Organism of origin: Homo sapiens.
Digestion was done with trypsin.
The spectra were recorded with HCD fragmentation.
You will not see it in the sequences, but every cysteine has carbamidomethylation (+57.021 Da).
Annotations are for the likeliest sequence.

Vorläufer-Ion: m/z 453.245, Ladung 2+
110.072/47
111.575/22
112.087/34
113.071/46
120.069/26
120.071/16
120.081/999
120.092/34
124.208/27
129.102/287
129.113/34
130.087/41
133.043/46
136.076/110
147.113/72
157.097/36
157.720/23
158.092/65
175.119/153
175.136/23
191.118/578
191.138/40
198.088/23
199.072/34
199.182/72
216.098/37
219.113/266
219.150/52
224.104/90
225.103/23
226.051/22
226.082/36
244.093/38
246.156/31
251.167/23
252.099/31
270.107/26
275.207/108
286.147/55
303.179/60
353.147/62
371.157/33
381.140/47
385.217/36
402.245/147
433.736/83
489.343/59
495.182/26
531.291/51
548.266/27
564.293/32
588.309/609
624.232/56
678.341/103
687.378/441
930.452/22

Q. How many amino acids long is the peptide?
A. The peptide is 9 residues long.

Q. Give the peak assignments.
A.
y_1 175.12
y_2 246.16
y_3 303.18
y_4 402.25
y_5 531.29
y_6 588.31
y_7 687.38
b_2 219.11
y_1-NH3 158.09
y_3-NH3 286.15
y_4-NH3 385.22
a_2 191.12
VG-CO internal 129.10
VG internal 157.10
immonium R-NH3 112.09
immonium F 120.08
immonium R 129.11

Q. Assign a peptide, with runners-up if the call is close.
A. AFVGEVGAR (almost certain, 99%)